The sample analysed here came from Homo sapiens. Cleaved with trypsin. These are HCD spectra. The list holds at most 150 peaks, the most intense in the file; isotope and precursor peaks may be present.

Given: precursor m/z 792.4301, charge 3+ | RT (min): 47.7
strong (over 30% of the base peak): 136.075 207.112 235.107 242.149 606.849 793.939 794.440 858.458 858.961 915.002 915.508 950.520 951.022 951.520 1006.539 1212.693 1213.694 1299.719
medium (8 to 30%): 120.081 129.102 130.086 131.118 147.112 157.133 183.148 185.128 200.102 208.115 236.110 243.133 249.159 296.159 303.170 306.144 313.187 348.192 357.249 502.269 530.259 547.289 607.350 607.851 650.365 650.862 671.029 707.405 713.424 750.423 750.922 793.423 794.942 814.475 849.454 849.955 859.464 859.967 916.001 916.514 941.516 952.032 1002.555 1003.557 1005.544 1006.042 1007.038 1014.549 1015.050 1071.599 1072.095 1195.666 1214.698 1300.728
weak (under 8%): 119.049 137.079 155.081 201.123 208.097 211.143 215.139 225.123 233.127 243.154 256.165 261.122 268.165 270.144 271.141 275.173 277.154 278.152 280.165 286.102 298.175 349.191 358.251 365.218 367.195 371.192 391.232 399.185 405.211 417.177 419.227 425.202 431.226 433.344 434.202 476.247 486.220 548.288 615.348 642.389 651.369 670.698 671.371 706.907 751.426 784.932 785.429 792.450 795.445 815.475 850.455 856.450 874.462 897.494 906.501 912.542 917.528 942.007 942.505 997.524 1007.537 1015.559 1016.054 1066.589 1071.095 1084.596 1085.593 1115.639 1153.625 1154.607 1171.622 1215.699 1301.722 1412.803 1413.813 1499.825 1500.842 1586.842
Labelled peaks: [(147.112, "y1 +K"), (357.249, "y3 +PL"), (642.389, "y5 +RE"), (713.424, "y6 +A"), (814.475, "y7 +T"), (1002.555, "y9 +ST"), (1115.639, "y10 +L"), (1212.693, "y11 +P"), (606.849, "y11²⁺"), (1299.719, "y12 +S"), (650.365, "y12²⁺"), (1412.803, "y13 +L"), (706.907, "y13²⁺"), (1499.825, "y14 +S"), (750.423, "y14²⁺"), (858.458, "y16²⁺ +ES"), (915.002, "y17²⁺ +L"), (950.520, "y18²⁺ +A"), (1014.549, "y19²⁺ +Q"), (1071.095, "y20²⁺ +L"), (235.107, "b2 +AY"), (348.192, "b3 +L"), (476.247, "b4 +Q"), (547.289, "b5 +A"), (129.102, "y1-H2O"), (130.086, "y1-NH3"), (313.187, "y5-NH3²⁺"), (1195.666, "y11-NH3"), (784.932, "y15-H2O²⁺"), (785.429, "y15-NH3²⁺"), (849.454, "y16-H2O²⁺"), (941.516, "y18-H2O²⁺"), (1005.544, "y19-H2O²⁺"), (1006.042, "y19-NH3²⁺"), (530.259, "b5-NH3"), (207.112, "a2"), (157.133, "int AL-CO"), (183.148, "int PL-CO"), (185.128, "int AL"), (200.102, "int QA"), (201.123, "int SL"), (211.143, "int PL"), (215.139, "int LE-CO"), (225.123, "int LE-H2O"), (242.149, "int LQ"), (243.133, "int LE"), (249.159, "int YL-CO"), (277.154, "int YL"), (280.165, "int LSP-H2O"), (298.175, "int LSP"), (405.211, "int YLQ"), (136.075, "imm. Y"), (137.079, "imm. Y iso1"), (208.115, "a2 iso1"), (236.110, "b2 iso1"), (243.154, "int LQ iso1"), (358.251, "y3 iso1"), (548.288, "b5 iso1"), (607.350, "y11²⁺ iso1"), (607.851, "y11²⁺ iso2"), (650.862, "y12²⁺ iso1"), (651.369, "y12²⁺ iso2"), (707.405, "y13²⁺ iso1"), (750.922, "y14²⁺ iso1"), (751.426, "y14²⁺ iso2"), (815.475, "y7 iso1"), (849.955, "y16-H2O²⁺ iso1"), (850.455, "y16-H2O²⁺ iso2"), (858.961, "y16²⁺ iso1"), (859.464, "y16²⁺ iso2"), (859.967, "y16²⁺ iso3"), (915.508, "y17²⁺ iso1"), (951.022, "y18²⁺ iso1"), (951.520, "y18²⁺ iso2"), (1003.557, "y9 iso1"), (1006.539, "y19-NH3²⁺ iso1"), (1007.038, "y19-NH3²⁺ iso2"), (1007.537, "y19-NH3²⁺ iso3"), (1015.050, "y19²⁺ iso1"), (1015.559, "y19²⁺ iso2"), (1016.054, "y19²⁺ iso3"), (1071.599, "y20²⁺ iso1"), (1072.095, "y20²⁺ iso2"), (1213.694, "y11 iso1"), (1214.698, "y11 iso2"), (1215.699, "y11 iso3"), (1300.728, "y12 iso1"), (1301.722, "y12 iso2"), (1413.813, "y13 iso1")]
Suggested sequence: AYLQALESSLSPLSTTAREPLK
Estimated confidence: firm
Modified residues: none
Theoretical neutral mass: 2374.2744 Da
Mass error: -2.5 ppm
Matched intensity: 79%
Bond coverage: 16 of 21
Source protein: BBSome complex member BBS1 (BBS1, Q8NFJ9)
Residues: 466-487
Observed mass: 2374.268 Da
Stretches of unproven order: A1-Y2, E7-S8, S14-T15, R18-E19, P20-L21